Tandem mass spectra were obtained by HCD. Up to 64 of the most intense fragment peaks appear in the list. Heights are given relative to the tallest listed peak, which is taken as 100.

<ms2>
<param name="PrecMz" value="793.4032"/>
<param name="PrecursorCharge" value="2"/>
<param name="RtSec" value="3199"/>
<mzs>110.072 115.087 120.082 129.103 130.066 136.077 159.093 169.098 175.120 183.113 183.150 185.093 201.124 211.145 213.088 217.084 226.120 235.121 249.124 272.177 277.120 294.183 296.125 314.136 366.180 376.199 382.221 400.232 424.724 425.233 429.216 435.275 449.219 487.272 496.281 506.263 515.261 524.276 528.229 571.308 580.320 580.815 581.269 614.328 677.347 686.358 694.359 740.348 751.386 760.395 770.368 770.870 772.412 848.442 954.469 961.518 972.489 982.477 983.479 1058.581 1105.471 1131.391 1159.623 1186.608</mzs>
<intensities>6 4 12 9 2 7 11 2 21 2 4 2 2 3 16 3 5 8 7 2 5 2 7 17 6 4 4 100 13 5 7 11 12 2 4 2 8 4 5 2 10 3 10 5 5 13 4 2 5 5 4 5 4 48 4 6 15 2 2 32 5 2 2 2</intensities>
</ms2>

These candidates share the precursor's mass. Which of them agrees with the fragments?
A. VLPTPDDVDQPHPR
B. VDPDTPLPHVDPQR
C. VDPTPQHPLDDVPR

Answer B: VDPDTPLPHVDPQR.

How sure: high
Fragment ions:
mz,ion
175.120,y1
400.232,y3
515.261,y4
614.328,y5
751.386,y6
848.442,y7
424.724,y7^2
961.518,y8
1058.581,y9
1159.623,y10
580.320,y10^2
686.358,y12^2
528.229,b5
972.489,b9
382.221,y3-18
571.308,y10-18^2
677.347,y12-18^2
954.469,b9-18
183.150,internal PL-28
185.093,internal DP-28
211.145,internal PL
213.088,internal DP
217.084,internal DT
226.120,internal PQ
235.121,internal PH
296.125,internal PDT-18
314.136,internal PDT
449.219,internal PHVD
524.276,internal PDTPL
110.072,imm(H)